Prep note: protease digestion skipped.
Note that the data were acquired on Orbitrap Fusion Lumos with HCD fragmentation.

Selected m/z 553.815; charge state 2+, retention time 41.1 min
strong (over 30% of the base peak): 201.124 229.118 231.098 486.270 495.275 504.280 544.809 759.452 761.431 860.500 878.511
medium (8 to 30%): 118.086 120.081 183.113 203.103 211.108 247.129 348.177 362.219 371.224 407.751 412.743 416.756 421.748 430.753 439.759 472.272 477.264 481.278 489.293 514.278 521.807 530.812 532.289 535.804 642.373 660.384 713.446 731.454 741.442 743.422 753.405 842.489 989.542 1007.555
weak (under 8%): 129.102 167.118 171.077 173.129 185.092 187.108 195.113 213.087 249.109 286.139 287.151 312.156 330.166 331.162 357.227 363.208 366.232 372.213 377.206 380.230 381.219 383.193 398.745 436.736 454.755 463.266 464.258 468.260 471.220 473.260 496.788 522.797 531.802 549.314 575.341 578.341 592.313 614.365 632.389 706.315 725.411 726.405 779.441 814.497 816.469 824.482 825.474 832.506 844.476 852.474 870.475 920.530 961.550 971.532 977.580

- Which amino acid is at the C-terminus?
  That is valine (V).

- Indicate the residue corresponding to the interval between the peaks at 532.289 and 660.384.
  The step is 128.095; lysine (K) has residue mass 128.095 and matches it.

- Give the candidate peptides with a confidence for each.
  1. EVFRKVTEV	99%

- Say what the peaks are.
  y1 118.09
y2 247.13
y3 348.18
y5 575.34
y7 878.51
y7++ 439.76
y8 977.58
y8++ 489.29
b2 229.12
b4 532.29
b5 660.38
b6 759.45
b6++ 380.23
b7 860.50
b7++ 430.75
b8 989.54
b8++ 495.28
y3-H2O 330.17
b2-H2O 211.11
b4-H2O 514.28
b5-H2O 642.37
b6-H2O 741.44
b6-H2O++ 371.22
b7-H2O 842.49
b7-H2O++ 421.75
b8-H2O 971.53
b8-H2O++ 486.27
a2 201.12
a5 632.39
a6 731.45
a7 832.51
a8 961.55
parent-H2O++ 544.81
internal TE-CO 203.10
internal TE-H2O 213.09
internal TE 231.10
Imm-F 120.08

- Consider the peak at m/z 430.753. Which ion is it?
  The ion at m/z 430.753 is b7++, corresponding to the first 7 residues (EVFRKVT), charge 2+.

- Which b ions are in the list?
  b2, b4, b5, b6, b7 and b8.

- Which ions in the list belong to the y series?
  y1, y2, y3, y5, y7 and y8.